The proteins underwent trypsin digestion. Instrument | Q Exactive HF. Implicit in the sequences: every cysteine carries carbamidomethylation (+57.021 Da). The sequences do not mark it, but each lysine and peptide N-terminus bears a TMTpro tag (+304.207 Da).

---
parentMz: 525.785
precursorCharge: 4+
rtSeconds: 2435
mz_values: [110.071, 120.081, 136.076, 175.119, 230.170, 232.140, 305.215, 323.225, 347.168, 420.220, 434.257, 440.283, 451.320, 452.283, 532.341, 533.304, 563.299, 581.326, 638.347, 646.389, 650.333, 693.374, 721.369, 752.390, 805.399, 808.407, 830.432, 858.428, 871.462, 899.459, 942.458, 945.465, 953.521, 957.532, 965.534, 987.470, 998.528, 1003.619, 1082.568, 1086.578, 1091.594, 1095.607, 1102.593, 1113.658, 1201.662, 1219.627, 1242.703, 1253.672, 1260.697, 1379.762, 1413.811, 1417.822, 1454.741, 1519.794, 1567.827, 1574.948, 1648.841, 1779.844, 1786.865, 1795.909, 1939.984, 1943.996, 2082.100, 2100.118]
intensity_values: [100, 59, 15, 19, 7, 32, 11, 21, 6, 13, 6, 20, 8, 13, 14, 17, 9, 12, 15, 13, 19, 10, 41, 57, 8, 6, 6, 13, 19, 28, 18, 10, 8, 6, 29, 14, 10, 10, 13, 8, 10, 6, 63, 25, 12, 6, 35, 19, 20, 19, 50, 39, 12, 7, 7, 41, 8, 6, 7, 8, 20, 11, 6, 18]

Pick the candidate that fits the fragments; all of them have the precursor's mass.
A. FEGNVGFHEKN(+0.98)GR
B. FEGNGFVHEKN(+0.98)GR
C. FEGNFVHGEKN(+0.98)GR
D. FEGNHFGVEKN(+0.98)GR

Answer: C, FEGNFVHGEKN(+0.98)GR. Count the b and y ions that match: 9 for A, 9 for B, 14 for C and 9 for D.

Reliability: 99%
What each peak is:
| m/z | ion |
|---|---|
| 110.071 | immonium H |
| 120.081 | immonium F |
| 175.119 | y1 |
| 232.140 | y2 |
| 305.215 | intact tag |
| 347.168 | y3 |
| 452.283 | b1 |
| 581.326 | b2 |
| 638.347 | b3 |
| 752.390 | b4 |
| 871.462 | a5 |
| 899.459 | b5 |
| 965.534 | y6 |
| 998.528 | b6 |
| 1102.593 | y7 |
| 1201.662 | y8 |
| 1519.794 | y11 |
| 1648.841 | y12 |
| 2100.118 | precursor |